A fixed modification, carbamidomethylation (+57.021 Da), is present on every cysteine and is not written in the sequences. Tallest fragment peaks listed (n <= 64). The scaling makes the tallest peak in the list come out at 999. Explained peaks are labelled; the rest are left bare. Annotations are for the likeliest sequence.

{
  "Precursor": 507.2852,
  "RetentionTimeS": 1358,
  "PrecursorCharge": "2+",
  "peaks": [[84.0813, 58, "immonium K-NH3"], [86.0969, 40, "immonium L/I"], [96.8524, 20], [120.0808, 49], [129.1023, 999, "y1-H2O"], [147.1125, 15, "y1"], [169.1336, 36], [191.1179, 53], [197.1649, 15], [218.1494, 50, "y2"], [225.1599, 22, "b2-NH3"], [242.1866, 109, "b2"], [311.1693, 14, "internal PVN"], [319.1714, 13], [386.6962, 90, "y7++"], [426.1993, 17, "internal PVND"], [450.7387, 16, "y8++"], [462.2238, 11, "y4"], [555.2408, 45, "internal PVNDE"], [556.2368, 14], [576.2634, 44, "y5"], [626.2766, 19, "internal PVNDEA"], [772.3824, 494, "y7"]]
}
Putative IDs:
1. LKPVNDEAK, 99%
Modifications: none | Monoisotopic mass: 1012.5553 Da | Share of listed intensity explained: 91% | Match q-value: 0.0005 | Protein: Uncharacterized protein (PA0660, Q9I5R1) | Protein positions: 266-274 | Organism: Pseudomonas aeruginosa | Precursor neutral mass: 1012.556 Da

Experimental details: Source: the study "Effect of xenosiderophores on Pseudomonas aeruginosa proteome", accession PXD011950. The sample was prepared from Pseudomonas aeruginosa PAO1. Recorded for this sample: strain: PAO1; material: cell lysate; medium: iron-starvation medium. The protease used was trypsin. What were the spectra measured on? Q Exactive.